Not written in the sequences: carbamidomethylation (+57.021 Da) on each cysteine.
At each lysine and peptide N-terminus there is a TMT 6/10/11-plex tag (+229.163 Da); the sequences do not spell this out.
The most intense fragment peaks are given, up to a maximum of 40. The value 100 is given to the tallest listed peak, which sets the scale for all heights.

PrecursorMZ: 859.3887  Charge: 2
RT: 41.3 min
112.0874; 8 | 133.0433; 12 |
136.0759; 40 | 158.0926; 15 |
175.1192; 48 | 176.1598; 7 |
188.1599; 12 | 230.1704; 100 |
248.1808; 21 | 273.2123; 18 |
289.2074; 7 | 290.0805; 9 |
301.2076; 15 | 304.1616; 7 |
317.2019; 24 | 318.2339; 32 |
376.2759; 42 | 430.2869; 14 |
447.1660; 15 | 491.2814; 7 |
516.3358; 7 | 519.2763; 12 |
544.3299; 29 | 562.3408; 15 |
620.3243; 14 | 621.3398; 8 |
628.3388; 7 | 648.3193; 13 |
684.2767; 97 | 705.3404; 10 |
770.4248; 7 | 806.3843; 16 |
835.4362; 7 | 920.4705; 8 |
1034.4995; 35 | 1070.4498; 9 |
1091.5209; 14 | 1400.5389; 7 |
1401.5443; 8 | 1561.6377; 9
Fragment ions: 175.1192 is y1; 304.1616 is y2; 684.2767 is y5; 1070.4498 is y9; 301.2076 is b1; 519.2763 is b2; 648.3193 is b3; 705.3404 is b4; 806.3843 is b5; 1034.4995 is b7; 1091.5209 is b8; 158.0926 is y1-NH3; 447.1660 is y3-NH3; 1400.5389 is y11-NH3; 273.2123 is a1; 491.2814 is a2; 620.3243 is a3; 290.0805 is int CE; 112.0874 is immonium R-NH3; 133.0433 is immonium C(cam); 136.0759 is immonium Y; 230.1704 is intact tag; 1401.5443 is y11-NH3 13C
Best candidate: AW[Dioxidation]EGTLDGYCER - probable
PTMs: dioxidation on W2
Theoretical neutral mass: 1716.7616 Da
Error: +0.7 ppm
Backbone bonds with an ion: 9 of 11
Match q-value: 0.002

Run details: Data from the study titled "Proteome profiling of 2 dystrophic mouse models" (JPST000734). The analysed material came from Mus musculus. Sample details: strain: C57BL/6 background; material: tibialis anterior muscle; health: mixed: healthy and Duchenne muscular dystrophy models; time: 16 weeks of age; multiplexed genotypes: wild type, mdx, mdx52 (3 mice each); fraction: IEF fraction 25. The peptides come from proteins digested with trypsin. Spectra were acquired by HCD fragmentation; the instrument was Q Exactive.